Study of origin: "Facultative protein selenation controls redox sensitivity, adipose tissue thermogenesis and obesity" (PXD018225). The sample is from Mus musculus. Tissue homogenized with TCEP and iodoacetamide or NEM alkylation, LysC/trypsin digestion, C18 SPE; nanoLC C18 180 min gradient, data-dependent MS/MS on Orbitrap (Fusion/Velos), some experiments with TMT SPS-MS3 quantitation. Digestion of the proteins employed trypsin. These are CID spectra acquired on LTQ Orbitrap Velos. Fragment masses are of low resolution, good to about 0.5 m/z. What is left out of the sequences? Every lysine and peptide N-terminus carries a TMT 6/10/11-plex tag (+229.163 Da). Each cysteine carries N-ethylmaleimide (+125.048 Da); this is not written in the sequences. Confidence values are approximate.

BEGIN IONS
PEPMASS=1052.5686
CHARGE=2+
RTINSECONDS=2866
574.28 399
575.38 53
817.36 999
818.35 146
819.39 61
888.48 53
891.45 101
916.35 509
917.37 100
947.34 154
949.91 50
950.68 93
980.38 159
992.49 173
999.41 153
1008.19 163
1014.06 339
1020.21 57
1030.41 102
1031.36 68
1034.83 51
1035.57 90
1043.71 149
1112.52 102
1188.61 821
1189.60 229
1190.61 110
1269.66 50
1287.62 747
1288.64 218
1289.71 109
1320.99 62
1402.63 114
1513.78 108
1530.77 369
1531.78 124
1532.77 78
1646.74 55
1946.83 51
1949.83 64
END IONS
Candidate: TQDQDVPVTGYGQVVLR
Assignment confidence: highly likely
Modified residues: only the fixed ones
Monoisotopic mass: 2103.1163 Da
Error: +3.0 ppm
Matched intensity: 73%
Backbone bonds with an ion: 6 of 16
Observed mass: 2103.123 Da
What each peak is: 574.28: b(3), 575.38: b(3) M+1, 817.36: b(5), 818.35: b(5) M+1, 888.48: a(6), 891.45: y(8), 916.35: b(6), 917.37: b(6) M+1, 992.49: y(9), 1043.71: prec-H2O 2+, 1112.52: b(8), 1188.61: y(11), 1189.60: y(11) M+1, 1269.66: y(12)-H2O, 1287.62: y(12), 1288.64: y(12) M+1, 1402.63: y(13), 1513.78: y(14)-NH3, 1530.77: y(14), 1531.78: y(14) M+1